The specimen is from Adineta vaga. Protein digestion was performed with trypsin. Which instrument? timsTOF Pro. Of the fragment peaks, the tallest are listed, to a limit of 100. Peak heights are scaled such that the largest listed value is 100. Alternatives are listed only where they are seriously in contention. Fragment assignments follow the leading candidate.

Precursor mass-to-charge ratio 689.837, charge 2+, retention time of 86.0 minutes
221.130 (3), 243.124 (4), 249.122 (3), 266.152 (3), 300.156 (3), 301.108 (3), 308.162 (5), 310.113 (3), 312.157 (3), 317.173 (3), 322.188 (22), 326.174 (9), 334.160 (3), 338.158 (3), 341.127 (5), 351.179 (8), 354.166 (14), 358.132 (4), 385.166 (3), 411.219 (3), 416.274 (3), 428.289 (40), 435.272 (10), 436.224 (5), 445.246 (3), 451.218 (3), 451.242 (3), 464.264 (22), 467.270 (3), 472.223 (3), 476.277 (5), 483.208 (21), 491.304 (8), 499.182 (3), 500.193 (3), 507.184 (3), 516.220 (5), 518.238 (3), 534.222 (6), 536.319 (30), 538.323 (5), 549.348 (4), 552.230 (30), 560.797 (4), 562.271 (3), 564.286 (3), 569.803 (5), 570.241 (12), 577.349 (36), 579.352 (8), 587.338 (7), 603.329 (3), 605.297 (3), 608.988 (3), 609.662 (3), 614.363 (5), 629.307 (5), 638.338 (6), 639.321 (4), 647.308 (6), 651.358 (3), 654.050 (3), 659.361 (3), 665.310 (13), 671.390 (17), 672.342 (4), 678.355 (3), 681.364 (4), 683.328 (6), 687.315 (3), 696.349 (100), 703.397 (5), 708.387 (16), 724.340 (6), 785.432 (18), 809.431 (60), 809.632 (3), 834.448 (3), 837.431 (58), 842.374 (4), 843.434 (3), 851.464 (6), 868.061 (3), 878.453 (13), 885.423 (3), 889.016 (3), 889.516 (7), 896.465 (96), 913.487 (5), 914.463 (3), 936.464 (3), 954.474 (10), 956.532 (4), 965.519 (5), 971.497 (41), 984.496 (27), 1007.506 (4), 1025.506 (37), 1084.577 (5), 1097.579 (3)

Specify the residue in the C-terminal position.
R (arginine).

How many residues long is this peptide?
11 residues.

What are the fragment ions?
322.188 = y2 +FR, 435.272 = y3 +I, 536.319 = y4 +T, 696.349 = y5 +C[Carbamidomethyl], 809.431 = y6 +L, 896.465 = y7 +S, 1025.506 = y8 +E, 569.803 = y9^2 +I, 354.166 = b3 +[Gln->pyro-Glu]-QEI, 483.208 = b4 +E, 570.241 = b5 +S, 683.328 = b6 +L, 878.453 = y7-H2O, 1007.506 = y8-H2O, 560.797 = y9-H2O^2, 552.230 = b5-H2O, 665.310 = b6-H2O, 326.174 = a3

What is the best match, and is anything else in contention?
[Gln->pyro-Glu]-QEIESLC[Carbamidomethyl]TIFR (99%)

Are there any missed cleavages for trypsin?
None.

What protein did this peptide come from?
EF-hand domain-containing protein (EDS130_LOCUS1250, A0A813N5B6, Adineta ricciae), residues 67 to 77 (not unique: other genes encoding it, 9).

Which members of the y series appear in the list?
y2, y3, y4, y5, y6, y7, y8 and y9.

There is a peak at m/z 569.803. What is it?
m/z 569.803 corresponds to y9^2, i.e. the last 9 residues (IESLCTIFR), charge 2+.